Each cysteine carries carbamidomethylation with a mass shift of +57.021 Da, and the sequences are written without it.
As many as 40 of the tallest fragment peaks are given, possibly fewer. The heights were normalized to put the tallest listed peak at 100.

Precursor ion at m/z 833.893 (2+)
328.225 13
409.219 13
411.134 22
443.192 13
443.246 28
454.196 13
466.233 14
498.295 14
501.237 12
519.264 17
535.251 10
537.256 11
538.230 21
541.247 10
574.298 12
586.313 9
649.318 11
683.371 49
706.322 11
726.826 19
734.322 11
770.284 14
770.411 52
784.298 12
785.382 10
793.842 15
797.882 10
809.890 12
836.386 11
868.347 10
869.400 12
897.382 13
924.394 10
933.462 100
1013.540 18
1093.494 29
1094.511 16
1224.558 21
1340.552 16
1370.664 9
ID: TIIDMCYSPPVDGAK 99%
Modifications: only the fixed ones; Share of listed intensity explained: 54%
What each peak is: b3+ = 328.225, int CYS = 411.134, b4+ = 443.246, b5+ = 574.298, y6+ = 586.313, y7+ = 683.371, a6+ = 706.322, y13++ = 726.826, b6+ = 734.322, y8+ = 770.411, b7+ = 897.382, y9+ = 933.462, y10+ = 1093.494, y11+ = 1224.558

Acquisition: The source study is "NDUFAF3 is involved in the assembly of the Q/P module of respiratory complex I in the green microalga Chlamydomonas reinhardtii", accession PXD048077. Biological source: Chlamydomonas reinhardtii. The sample: material: purified mitochondria; extract: immunoprecipitation eluate. The protease here was trypsin. Spectra were acquired on Q Exactive.